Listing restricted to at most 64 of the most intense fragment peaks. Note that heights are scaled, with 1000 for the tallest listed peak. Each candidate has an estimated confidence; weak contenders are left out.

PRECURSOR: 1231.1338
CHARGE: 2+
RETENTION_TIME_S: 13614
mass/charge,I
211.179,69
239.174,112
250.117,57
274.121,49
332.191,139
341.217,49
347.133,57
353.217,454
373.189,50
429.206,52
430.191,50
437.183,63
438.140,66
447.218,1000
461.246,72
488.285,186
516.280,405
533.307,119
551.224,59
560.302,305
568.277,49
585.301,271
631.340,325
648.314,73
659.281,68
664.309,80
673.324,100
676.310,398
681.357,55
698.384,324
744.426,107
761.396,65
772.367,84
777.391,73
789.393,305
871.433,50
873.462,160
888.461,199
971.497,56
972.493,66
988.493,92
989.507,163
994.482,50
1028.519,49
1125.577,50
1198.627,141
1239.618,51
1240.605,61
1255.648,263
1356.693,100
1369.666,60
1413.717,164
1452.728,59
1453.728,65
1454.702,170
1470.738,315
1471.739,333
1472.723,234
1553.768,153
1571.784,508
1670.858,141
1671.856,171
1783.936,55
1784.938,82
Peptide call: unidentified
Neutral mass: 2460.253 Da

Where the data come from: Experimental condition: organism: Synechococcus; treatment: cyanophage infection. Proteolytic enzyme: trypsin. How were the spectra acquired? On Q Exactive, using HCD.